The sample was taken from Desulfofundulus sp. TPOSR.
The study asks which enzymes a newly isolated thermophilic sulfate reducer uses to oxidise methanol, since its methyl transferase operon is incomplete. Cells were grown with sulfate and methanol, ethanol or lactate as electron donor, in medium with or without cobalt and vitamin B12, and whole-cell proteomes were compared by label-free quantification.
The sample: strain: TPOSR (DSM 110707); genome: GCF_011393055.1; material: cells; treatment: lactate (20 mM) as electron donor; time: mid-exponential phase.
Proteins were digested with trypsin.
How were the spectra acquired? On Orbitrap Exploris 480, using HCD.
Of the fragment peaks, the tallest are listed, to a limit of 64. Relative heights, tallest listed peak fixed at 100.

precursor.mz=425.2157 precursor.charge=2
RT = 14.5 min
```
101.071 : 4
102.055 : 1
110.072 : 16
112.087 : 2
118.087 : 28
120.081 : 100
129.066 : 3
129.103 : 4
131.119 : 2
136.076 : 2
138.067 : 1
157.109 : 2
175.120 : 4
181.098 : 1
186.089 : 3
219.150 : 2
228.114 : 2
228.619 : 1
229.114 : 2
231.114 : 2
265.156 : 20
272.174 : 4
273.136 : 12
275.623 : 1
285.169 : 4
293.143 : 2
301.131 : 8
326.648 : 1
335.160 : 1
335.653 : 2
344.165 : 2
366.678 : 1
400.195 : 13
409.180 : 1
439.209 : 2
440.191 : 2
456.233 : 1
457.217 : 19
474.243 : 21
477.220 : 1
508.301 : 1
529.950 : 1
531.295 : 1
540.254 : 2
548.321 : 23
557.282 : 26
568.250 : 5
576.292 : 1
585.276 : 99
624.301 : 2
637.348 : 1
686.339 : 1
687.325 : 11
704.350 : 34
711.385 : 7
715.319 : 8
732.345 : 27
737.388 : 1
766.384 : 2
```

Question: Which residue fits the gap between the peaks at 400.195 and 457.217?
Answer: The spacing of 57.022 matches glycine (G), whose residue mass is 57.021.

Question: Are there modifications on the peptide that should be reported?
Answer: No modifications to list.

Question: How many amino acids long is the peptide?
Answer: 7 amino acid residues.

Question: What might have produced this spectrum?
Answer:
1. RQDGQFV: good

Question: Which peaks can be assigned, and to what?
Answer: Imm-Q at 101.071, Imm-R-NH3 at 112.087, y(1) at 118.087, Imm-F at 120.081, GQ internal at 186.089, b(4)++ at 229.114, y(2) at 265.156, b(2) at 285.169, b(5)++ at 293.143, b(6)++ at 366.678, b(3) at 400.195, b(4)-H2O at 439.209, b(4)-NH3 at 440.191, b(4) at 457.217, a(5) at 557.282, b(5)-NH3 at 568.250, b(5) at 585.276, a(6) at 704.350, b(6)-NH3 at 715.319, b(6) at 732.345

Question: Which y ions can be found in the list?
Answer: y1 and y2.